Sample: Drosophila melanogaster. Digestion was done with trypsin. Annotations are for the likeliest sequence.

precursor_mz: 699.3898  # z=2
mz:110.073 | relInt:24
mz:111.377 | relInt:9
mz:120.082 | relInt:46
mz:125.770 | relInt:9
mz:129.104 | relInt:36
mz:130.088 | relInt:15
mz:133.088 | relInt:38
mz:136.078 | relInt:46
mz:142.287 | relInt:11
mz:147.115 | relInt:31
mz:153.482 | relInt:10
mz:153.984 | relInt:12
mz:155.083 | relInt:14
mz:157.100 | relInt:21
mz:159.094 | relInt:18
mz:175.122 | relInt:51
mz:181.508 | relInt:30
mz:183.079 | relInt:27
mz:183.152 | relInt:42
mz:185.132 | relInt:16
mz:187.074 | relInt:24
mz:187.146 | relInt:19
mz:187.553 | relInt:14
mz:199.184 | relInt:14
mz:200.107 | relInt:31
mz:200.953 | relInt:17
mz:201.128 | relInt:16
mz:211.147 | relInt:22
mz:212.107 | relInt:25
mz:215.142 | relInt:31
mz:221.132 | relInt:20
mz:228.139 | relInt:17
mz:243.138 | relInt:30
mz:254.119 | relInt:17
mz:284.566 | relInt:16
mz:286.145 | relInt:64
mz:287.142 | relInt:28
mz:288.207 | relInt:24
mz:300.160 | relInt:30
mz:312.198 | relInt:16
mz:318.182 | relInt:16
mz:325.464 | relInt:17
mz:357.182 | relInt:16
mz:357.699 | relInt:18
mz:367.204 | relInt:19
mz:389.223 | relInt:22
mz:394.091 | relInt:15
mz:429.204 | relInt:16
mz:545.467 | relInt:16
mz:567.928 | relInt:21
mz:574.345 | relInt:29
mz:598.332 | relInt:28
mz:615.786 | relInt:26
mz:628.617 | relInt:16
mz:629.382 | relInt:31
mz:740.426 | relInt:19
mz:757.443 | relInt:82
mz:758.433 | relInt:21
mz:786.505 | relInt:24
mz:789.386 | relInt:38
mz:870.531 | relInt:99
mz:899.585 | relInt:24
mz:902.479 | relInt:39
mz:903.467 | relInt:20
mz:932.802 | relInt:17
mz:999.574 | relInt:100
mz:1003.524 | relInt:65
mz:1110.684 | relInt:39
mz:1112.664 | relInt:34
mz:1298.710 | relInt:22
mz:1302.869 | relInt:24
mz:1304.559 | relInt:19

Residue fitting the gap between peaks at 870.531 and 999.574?
A difference of 129.043 is observed; it matches glutamate (E), residue mass 129.043.

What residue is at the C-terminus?
Residue: arginine (R).

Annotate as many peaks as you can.
y(1) +R	175.122
y(2) +L	288.207
y(5) +NNL	629.382
y(6) +Q	757.443
y(7) +L	870.531
y(8) +E	999.574
y(9) +L	1112.664
b(2) +VG	157.100
b(3) +E	286.145
a(2)	129.104
int. GEL	300.160
int. GELE	429.204

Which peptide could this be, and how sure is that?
{"VGELELQNNLLR": "confident, 99%"}

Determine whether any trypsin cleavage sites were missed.
Zero.

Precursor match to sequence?
Calc. m/z 699.3910, error -1.7 ppm.

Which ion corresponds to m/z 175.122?
The signal at m/z 175.122 corresponds to y(1), namely the last residue (R), charge 1+.

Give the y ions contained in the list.
y1, y2, y5, y6, y7, y8 and y9.